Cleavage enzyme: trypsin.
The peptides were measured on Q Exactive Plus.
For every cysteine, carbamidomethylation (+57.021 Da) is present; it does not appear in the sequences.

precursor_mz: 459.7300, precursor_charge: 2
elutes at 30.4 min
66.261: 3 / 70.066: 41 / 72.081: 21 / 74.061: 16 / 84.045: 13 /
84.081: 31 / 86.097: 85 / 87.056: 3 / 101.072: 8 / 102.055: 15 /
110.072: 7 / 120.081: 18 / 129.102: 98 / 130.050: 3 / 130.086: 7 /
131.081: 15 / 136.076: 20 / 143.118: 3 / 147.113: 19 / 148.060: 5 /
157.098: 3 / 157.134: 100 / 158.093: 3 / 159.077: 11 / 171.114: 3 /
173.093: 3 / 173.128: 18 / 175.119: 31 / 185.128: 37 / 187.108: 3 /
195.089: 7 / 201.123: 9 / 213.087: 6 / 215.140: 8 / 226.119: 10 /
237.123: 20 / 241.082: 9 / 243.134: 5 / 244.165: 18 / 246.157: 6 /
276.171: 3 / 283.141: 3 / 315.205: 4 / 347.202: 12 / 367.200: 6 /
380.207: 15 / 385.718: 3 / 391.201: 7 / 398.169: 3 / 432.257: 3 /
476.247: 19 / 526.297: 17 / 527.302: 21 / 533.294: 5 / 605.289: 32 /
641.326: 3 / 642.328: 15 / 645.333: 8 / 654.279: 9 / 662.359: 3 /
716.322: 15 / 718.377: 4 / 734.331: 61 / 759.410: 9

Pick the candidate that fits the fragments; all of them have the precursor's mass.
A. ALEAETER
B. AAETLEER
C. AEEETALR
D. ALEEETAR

D
Matched fragment ions of the b and y series: 4 for A, 1 for B, 2 for C and 7 for D.

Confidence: high
Explained peaks:
| m/z | ion |
|---|---|
| 74.061 | imm(T) |
| 84.045 | imm(E-H2O) |
| 86.097 | imm(L/I) |
| 102.055 | imm(E) |
| 157.134 | a2 |
| 158.093 | y1-NH3 |
| 175.119 | y1 |
| 185.128 | b2 |
| 246.157 | y2 |
| 347.202 | y3 |
| 476.247 | y4 |
| 605.289 | y5 |
| 716.322 | y6-H2O |
| 734.331 | y6 |